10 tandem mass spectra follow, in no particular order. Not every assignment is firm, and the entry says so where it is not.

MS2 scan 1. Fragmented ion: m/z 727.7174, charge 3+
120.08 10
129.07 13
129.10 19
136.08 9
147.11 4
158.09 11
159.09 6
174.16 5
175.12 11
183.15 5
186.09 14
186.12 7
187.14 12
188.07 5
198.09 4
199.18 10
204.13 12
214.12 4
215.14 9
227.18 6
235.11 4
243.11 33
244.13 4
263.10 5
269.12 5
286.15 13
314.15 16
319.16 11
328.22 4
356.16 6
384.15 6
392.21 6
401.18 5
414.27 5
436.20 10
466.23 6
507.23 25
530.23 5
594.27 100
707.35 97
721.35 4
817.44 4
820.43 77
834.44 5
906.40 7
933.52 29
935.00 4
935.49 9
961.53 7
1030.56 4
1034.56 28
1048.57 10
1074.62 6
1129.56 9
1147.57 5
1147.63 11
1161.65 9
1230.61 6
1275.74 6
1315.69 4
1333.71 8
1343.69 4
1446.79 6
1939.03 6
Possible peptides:
1. GANASFDKDKLTILISACSAR | confident, 99%
Fragment ions: {"y1": 175.12, "y4": 436.20, "y5": 507.23, "y6": 594.27, "y7": 707.35, "y8": 820.43, "y9": 933.52, "y10": 1034.56, "y12": 1275.74, "y15^2+": 817.44, "y18": 1939.03, "b2": 129.07, "b3": 243.11, "b4": 314.15, "b5": 401.18, "b9": 906.40, "b11": 1147.57, "y1-NH3": 158.09, "b5-NH3": 384.15, "b11-H2O": 1129.56, "b12-H2O": 1230.61, "b13-H2O": 1343.69, "a4": 286.15, "internal AN": 186.09, "internal LT-CO": 187.14, "internal IL-CO": 199.18, "internal LT": 215.14, "internal IL": 227.18, "internal SF": 235.11, "internal DK": 244.13, "internal FD": 263.10, "internal LTI": 328.22, "immonium F": 120.08}

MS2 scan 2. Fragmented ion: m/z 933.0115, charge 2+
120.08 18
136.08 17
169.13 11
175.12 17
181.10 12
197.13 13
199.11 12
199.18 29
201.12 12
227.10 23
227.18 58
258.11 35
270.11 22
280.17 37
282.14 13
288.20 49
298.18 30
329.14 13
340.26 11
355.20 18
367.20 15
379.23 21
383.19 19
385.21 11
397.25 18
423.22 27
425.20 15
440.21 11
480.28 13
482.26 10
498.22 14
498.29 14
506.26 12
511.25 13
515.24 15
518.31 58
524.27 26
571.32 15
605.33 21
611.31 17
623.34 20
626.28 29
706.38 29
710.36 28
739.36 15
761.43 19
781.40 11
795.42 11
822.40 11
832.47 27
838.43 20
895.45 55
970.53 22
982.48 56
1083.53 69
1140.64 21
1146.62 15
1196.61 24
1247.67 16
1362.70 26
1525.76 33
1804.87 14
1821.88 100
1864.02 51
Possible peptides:
1. LLIYDTSNLASGVPVRF | confident, 99%
Fragment ions: {"y4": 518.31, "y7": 761.43, "y8": 832.47, "y11": 1146.62, "y12": 1247.67, "y13": 1362.70, "y14": 1525.76, "b2": 227.18, "b3": 340.26, "a2": 199.18, "immonium F": 120.08, "immonium Y": 136.08}

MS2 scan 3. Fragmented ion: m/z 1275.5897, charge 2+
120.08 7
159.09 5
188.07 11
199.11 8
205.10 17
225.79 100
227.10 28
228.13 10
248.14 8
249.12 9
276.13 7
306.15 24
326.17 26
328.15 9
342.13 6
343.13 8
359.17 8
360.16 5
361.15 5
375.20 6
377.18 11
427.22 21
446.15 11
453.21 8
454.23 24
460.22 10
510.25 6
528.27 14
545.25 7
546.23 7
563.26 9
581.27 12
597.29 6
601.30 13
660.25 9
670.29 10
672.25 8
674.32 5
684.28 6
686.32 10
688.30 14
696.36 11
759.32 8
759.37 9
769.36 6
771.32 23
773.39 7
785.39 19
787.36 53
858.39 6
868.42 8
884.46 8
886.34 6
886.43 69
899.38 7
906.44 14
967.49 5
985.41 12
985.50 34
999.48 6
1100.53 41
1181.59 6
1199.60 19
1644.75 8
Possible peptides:
1. TPEVTC(cam)VVVDVSQDDPEVQFTW | confident, 99%
Fragment ions: {"y1": 205.10, "y2": 306.15, "y3": 453.21, "y4": 581.27, "y7": 906.44, "b2": 199.11, "b3": 328.15, "b4": 427.22, "b5": 528.27, "b6": 688.30, "b7": 787.36, "b8": 886.43, "b9": 985.50, "b10": 1100.53, "b11": 1199.60, "b15": 1644.75, "y4-H2O": 563.26, "b5-H2O": 510.25, "b6-H2O": 670.29, "b7-H2O": 769.36, "b8-H2O": 868.42, "b9-H2O": 967.49, "b11-H2O": 1181.59, "a7": 759.37, "internal PE": 227.10, "internal VQ": 228.13, "internal QF-CO": 248.14, "internal FT": 249.12, "internal QF": 276.13, "internal PEV": 326.17, "internal DPE": 342.13, "internal C(cam)VV": 359.17, "internal VTC(cam)": 361.15, "internal VQF": 375.20, "internal QFT": 377.18, "internal SQDD": 446.15, "internal PEVQ": 454.23, "internal VTC(cam)V": 460.22, "internal PEVQF": 601.30, "internal PEVTC(cam)V": 686.32, "immonium F": 120.08, "immonium W": 159.09}

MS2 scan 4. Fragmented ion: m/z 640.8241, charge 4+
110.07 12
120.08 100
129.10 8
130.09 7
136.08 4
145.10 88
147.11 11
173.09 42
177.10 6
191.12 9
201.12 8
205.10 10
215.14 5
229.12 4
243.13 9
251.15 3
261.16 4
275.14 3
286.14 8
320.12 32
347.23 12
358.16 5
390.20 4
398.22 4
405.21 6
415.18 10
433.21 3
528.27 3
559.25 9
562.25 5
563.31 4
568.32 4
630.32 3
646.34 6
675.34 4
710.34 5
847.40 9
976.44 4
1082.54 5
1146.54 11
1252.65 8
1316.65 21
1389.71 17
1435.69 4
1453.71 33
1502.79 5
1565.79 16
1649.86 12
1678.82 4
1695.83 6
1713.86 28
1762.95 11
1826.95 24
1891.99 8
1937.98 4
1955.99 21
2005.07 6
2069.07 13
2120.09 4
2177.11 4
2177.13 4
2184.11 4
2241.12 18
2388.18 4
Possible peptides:
1. TAFGDLEIFLHGLGLEHM(ox)TDSLK | confident, 99%
Fragment ions: {"y1": 147.11, "y3": 347.23, "y5": 563.31, "y6": 710.34, "y7": 847.40, "y8": 976.44, "y10": 1146.54, "y11^2+": 630.32, "y12": 1316.65, "y13": 1453.71, "y16": 1826.95, "y17": 1955.99, "y18": 2069.07, "y19": 2184.11, "y20": 2241.12, "y21": 2388.18, "b2": 173.09, "y1-H2O": 129.10, "y1-NH3": 130.09, "y6-CH4SO": 646.34, "y10-CH4SO": 1082.54, "y12-CH4SO": 1252.65, "y13-CH4SO": 1389.71, "y13-H2O": 1435.69, "y14-CH4SO": 1502.79, "y15-CH4SO": 1649.86, "y16-CH4SO": 1762.95, "y17-CH4SO": 1891.99, "y17-H2O": 1937.98, "y18-CH4SO": 2005.07, "y19-CH4SO": 2120.09, "y20-CH4SO": 2177.13, "a2": 145.10, "internal FG-CO": 177.10, "internal SL": 201.12, "internal FG": 205.10, "internal LE-CO": 215.14, "internal DL": 229.12, "internal LE": 243.13, "internal LH": 251.15, "internal IF": 261.16, "internal GDL": 286.14, "internal FGD": 320.12, "internal DLE": 358.16, "internal EIF": 390.20, "internal FLH": 398.22, "internal GDLE": 415.18, "internal FGDL": 433.21, "immonium H": 110.07, "immonium F": 120.08}

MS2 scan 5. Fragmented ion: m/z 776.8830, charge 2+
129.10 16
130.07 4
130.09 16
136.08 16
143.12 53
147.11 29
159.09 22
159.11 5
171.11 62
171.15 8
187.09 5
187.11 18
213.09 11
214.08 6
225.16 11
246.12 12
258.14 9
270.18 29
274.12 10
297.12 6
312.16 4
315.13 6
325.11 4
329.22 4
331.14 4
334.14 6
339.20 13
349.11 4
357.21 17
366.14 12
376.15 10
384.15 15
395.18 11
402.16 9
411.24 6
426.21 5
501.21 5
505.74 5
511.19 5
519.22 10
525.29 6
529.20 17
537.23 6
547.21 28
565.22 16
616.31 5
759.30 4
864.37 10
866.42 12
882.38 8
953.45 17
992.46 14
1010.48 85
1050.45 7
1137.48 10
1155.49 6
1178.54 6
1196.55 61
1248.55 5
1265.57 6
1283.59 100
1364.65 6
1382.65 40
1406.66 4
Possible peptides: no reliable match

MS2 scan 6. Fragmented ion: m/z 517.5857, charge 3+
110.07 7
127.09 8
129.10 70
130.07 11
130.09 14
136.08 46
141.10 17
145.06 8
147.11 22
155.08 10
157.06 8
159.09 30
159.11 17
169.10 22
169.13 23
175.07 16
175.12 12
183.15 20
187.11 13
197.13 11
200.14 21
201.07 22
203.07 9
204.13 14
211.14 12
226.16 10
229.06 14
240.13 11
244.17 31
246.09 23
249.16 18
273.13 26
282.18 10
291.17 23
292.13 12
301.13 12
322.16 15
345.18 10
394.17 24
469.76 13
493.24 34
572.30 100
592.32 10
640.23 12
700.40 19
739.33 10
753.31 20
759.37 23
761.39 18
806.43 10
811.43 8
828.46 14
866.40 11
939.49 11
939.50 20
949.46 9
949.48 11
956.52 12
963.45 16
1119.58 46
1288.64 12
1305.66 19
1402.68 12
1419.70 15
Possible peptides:
1. MNWYQQKPGSSPK | confident, 99%
Fragment ions: {"y1": 147.11, "y2": 244.17, "y6": 572.30, "y7": 700.40, "y8": 828.46, "y9": 956.52, "y10": 1119.58, "y11": 1305.66, "y12": 1419.70, "b2": 246.09, "y1-H2O": 129.10, "y1-NH3": 130.09, "y2-H2O": 226.16, "y8-NH3": 811.43, "y9-NH3": 939.49, "y9-H2O^2+": 469.76, "y11-NH3": 1288.64, "y12-NH3": 1402.68, "b2-NH3": 229.06, "immonium Y": 136.08, "immonium W": 159.09}

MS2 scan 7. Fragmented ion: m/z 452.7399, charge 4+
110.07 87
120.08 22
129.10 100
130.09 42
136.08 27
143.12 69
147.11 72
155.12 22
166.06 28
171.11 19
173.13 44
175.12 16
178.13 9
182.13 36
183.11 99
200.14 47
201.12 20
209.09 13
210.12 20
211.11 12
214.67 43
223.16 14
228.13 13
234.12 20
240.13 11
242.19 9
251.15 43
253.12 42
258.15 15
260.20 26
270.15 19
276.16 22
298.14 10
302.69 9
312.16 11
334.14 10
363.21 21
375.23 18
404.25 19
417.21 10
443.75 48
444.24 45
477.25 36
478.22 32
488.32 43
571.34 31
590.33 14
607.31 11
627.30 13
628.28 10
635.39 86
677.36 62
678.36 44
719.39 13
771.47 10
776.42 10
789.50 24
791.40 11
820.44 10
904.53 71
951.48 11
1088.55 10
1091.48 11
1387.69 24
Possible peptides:
1. LHGLGLEHMTDSLKEK | confident, 99%
Fragment ions: {"y1": 147.11, "y2": 276.16, "y3": 404.25, "y5^2+": 302.69, "y6": 719.39, "y7": 820.44, "y8": 951.48, "y9": 1088.55, "y12": 1387.69, "b2": 251.15, "y1-H2O": 129.10, "y1-NH3": 130.09, "y2-H2O": 258.15, "a2": 223.16, "internal GLG": 228.13, "immonium H": 110.07}

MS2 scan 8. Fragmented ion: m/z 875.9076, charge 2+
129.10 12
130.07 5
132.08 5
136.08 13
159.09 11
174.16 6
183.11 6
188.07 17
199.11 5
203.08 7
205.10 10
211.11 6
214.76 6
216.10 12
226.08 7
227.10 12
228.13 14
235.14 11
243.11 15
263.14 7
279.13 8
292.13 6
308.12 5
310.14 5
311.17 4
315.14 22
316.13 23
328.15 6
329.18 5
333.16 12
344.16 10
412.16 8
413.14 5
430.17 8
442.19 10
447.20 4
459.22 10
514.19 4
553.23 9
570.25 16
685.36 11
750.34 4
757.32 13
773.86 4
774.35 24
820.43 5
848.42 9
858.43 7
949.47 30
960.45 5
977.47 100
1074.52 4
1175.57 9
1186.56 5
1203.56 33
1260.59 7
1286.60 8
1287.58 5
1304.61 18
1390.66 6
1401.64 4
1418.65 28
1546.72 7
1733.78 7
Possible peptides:
1. LNTAERYEPETNQW | confident, 99%
Fragment ions: {"y1": 205.10, "y2": 333.16, "y3": 447.20, "y6": 774.35, "b2": 228.13, "b3": 329.18, "b6": 685.36, "b7": 848.42, "b8": 977.47, "b9": 1074.52, "b10": 1203.56, "b11": 1304.61, "b12": 1418.65, "b13": 1546.72, "b13^2+": 773.86, "y2-H2O": 315.14, "y2-NH3": 316.13, "y3-NH3": 430.17, "y6-NH3": 757.32, "b2-NH3": 211.11, "b3-H2O": 311.17, "b8-NH3": 960.45, "b11-H2O": 1286.60, "b11-NH3": 1287.58, "b12-NH3": 1401.64, "a7": 820.43, "a8": 949.47, "a10": 1175.57, "a12": 1390.66, "internal EP-CO": 199.11, "internal NT": 216.10, "internal EP": 227.10, "internal NQ": 243.11, "internal PET-H2O": 310.14, "internal PET": 328.15, "internal TNQ": 344.16, "internal PETN": 442.19, "internal PETNQ": 570.25, "immonium Y": 136.08, "immonium W": 159.09}

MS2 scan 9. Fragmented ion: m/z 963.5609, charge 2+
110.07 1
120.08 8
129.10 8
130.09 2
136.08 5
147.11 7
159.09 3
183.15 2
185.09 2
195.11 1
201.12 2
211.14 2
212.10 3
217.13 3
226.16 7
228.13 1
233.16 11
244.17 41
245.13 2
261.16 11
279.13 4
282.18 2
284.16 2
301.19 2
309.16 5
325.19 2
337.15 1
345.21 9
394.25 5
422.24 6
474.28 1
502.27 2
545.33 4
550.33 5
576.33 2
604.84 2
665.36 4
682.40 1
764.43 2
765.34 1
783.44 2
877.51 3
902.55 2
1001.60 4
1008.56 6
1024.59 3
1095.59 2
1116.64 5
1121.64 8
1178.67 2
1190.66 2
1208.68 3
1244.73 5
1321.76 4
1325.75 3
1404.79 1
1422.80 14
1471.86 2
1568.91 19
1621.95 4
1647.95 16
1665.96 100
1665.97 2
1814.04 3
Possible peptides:
1. IFPPNIKDVLMISLTPK | confident, 99%
Fragment ions: {"y1": 147.11, "y2": 244.17, "y3": 345.21, "y5": 545.33, "y8": 902.55, "y9": 1001.60, "y10": 1116.64, "y11": 1244.73, "y13": 1471.86, "y14": 1568.91, "y15": 1665.96, "b2": 261.16, "b6": 682.40, "b9": 1024.59, "y1-H2O": 129.10, "y1-NH3": 130.09, "y2-H2O": 226.16, "y15-H2O": 1647.95, "b6-NH3": 665.36, "a2": 233.16, "internal PP": 195.11, "internal IS": 201.12, "internal PN": 212.10, "internal FP-CO": 217.13, "internal NI": 228.13, "internal FP": 245.13, "internal PPN": 309.16, "internal PNI": 325.19, "internal PPNI": 422.24, "internal PPNIK": 550.33, "immonium F": 120.08}

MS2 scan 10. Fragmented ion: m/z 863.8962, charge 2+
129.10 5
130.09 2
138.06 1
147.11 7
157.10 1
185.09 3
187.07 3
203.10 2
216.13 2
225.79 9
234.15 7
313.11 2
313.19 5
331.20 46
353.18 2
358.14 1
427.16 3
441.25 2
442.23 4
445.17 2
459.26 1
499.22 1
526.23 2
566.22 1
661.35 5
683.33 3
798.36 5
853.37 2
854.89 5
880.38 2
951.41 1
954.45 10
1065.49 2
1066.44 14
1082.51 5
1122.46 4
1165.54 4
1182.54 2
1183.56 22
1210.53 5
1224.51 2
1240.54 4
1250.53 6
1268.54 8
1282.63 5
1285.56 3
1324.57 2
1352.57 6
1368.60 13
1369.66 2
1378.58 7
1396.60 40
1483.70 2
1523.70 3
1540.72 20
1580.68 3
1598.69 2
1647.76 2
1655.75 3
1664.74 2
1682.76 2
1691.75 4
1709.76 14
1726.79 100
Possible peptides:
1. ADGNSVTQGVDTTQPSK + a sodium ion in place of a proton (+21.982 Da) (site open) | probable, 90%
Fragment ions: {"y1": 147.11, "y2": 234.15, "y3": 331.20, "y4": 459.26, "y6": 661.35, "y7": 798.36, "y9": 954.45, "y10": 1082.51, "y11": 1183.56, "y12": 1282.63, "y13": 1369.66, "y14": 1483.70, "y15": 1540.72, "y16": 1655.75, "b2": 187.07, "b4": 358.14, "b5": 445.17, "b11": 1066.44, "b13": 1268.54, "b14": 1396.60, "b16": 1580.68, "y1-H2O": 129.10, "y1-NH3": 130.09, "y2-H2O": 216.13, "y3-H2O": 313.19, "y4-H2O": 441.25, "y4-NH3": 442.23, "y10-NH3": 1065.49, "y11-H2O": 1165.54, "y15-NH3": 1523.70, "b5-H2O": 427.16, "b6-H2O": 526.23, "b13-H2O": 1250.53, "b14-H2O": 1378.58, "a13": 1240.54, "a14": 1368.60, "prec-H2O^2+": 854.89, "prec": 1726.79, "internal GV": 157.10, "internal PS": 185.09, "internal TT": 203.10}

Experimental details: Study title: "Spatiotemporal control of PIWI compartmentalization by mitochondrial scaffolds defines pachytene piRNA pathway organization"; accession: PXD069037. organism=Mus musculus. Proteins were digested with trypsin. Note that the instrument was Q Exactive. Multiply charged fragments may be listed at their singly charged m/z, since the data were charge-deconvoluted.